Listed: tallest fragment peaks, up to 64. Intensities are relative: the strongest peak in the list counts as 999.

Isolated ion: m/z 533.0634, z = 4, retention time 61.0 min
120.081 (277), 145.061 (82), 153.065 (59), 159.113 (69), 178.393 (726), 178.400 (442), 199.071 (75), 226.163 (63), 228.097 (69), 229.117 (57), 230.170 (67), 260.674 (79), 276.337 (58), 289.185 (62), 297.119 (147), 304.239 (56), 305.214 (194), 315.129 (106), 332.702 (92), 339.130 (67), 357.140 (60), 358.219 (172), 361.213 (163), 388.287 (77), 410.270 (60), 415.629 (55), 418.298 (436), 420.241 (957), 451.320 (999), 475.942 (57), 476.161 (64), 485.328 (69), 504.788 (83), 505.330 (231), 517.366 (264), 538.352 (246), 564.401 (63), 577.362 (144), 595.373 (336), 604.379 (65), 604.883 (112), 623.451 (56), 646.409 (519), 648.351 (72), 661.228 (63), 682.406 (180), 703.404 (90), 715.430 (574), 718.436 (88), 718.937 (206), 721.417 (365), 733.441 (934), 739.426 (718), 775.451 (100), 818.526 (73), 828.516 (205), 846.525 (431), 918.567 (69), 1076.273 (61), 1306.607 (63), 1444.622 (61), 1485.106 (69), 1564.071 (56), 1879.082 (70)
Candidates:
#1 [+304.2071]-LVESLLGSTSVGSGSK[+304.2071] [99%]
Mods: a TMTpro tag on the N-terminus and a TMTpro tag on K16
Calculated mass: 2128.2236 Da
Mass error: +0.4 ppm
Bonds covered: 10 of 15
Source protein: Uracil-DNA glycosylase (UNG1, P12887)
Position in protein: 274-289
Measured neutral mass: 2128.224 Da
Stretches of unproven order: L6-V11
Ion assignments: 451.320 y1, 733.441 b4, 739.426 y5, 715.430 b4-H2O, 646.409 b3, 418.298 b1, 846.525 b5, 721.417 y5-H2O, 595.373 y3, 517.366 b2, 538.352 y2, 828.516 b5-H2O, 305.214 intact tag, 682.406 y4, 361.213 y5-H2O++, 577.362 y3-H2O, 332.702 y4-H2O++, 504.788 y8-H2O++, 145.061 internal-GS, 260.674 y2-H2O++, 818.526 a5, 226.163 y1++, 289.185 y3-H2O++, 229.117 internal-VE

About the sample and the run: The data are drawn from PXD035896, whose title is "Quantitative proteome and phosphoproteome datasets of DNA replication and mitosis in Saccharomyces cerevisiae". The sample was obtained from Saccharomyces cerevisiae. Conditions of this sample: strain: W303; material: cells; genotype: wild type; medium: YEPD (yeast extract, peptone, glucose); method: TMT isobaric labelling. Enzyme used for proteolysis: trypsin. The experiment used HCD for fragmentation.